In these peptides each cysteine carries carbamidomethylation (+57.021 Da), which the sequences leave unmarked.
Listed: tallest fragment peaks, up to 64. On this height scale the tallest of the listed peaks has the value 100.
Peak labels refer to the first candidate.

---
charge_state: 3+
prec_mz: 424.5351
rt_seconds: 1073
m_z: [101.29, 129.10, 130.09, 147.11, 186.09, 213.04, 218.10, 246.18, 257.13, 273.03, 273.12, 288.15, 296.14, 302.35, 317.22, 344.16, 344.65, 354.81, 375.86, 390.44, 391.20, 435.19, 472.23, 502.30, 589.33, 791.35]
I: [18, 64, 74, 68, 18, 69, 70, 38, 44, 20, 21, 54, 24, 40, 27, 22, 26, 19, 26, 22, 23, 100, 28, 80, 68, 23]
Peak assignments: [(129.10, "y1-18"), (130.09, "y1-17"), (147.11, "y1"), (186.09, "internal GQ"), (218.10, "b3^2"), (246.18, "y2"), (257.13, "internal GQA"), (273.12, "internal SGQ"), (288.15, "b2"), (317.22, "y3"), (435.19, "b3"), (502.30, "y5"), (589.33, "y6")]
Ranked matches:
#1 RMM(ox)M(ox)TSGQAVK: 0.90
#2 RM(ox)MM(ox)TSGQAVK: 0.10
Modifications: oxidation on M3 and oxidation on M4 | Chemical formula: C49H90N16O17S3 | Precursor mass error: +0.2 ppm | Bonds covered: 7 of 10 | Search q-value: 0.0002 | Observed mass: 1270.583 Da | Residues the ladder does not order: R1-M2, M4-T5, G7-Q8

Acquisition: The analysed material came from Saccharomyces cerevisiae. Sample conditions: material: isolated mitochondria; extract: digitonin-solubilised protein complexes, blue native gel slice; fraction: gel slice 113. Peptides were generated by digestion with trypsin. The measurements were made on Orbitrap Exploris 480.